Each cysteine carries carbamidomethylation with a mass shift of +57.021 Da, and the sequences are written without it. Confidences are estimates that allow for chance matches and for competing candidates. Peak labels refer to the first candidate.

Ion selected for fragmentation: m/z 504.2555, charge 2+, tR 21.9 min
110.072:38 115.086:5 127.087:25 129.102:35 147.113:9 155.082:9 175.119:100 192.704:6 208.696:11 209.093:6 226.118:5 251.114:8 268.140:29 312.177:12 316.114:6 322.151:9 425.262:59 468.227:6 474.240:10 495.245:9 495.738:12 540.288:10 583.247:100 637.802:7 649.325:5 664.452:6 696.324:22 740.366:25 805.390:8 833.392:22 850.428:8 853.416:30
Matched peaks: immonium H (110.072), y1+ (175.119), b2-NH3+ (251.114), b2+ (268.140), y2+ (312.177), int(AED) (316.114), b3-NH3+ (322.151), y3+ (425.262), precursor-H2O++ (495.245), precursor-NH3++ (495.738), y4+ (540.288), b5+ (583.247), b6+ (696.324), y6+ (740.366), a7+ (805.390), b7+ (833.392)
Best match: (-17.03)-QRAEDIHR (prob. 0.99)
Calculated mass: 1006.4944 Da; Share of listed intensity explained: 72%; Protein: Lipopolysaccharide-responsive and beige-like anchor protein (LRBA, P50851); Position in protein: 1906-1913; Organism: Homo sapiens

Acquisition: The sample was obtained from Homo sapiens. Sample conditions: run type: fraction series; material: kidney cortex biopsy, pooled; fraction: gel slice 03. The protease used was trypsin. Instrument used: Q Exactive HF.